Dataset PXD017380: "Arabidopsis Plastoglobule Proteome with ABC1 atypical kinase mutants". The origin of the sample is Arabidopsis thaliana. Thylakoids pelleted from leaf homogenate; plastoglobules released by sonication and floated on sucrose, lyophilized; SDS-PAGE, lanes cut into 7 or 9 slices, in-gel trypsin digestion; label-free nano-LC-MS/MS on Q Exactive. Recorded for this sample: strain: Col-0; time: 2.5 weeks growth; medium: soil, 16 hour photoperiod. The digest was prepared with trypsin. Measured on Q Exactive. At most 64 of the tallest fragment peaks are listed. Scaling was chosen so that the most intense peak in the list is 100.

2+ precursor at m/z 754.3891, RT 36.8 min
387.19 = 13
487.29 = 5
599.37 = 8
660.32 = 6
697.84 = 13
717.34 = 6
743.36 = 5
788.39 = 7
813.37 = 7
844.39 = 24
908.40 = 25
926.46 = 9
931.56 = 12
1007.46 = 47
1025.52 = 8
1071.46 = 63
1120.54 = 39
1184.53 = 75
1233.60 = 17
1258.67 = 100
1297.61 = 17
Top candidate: LPILYTM[+15.9949]SWPDR - firm, 99%
Mods: oxidation on M7
Precursor mass error: +6.3 ppm
Cleavages seen: 7 of 11
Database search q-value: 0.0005
Measured neutral mass: 1506.764 Da
Annotated peaks: 387.19 y3; 487.29 internal PILY; 660.32 y5; 697.84 y11^2; 844.39 y7-64; 908.40 y7; 1007.46 y8-64; 1071.46 y8; 1120.54 y9-64; 1184.53 y9; 1297.61 y10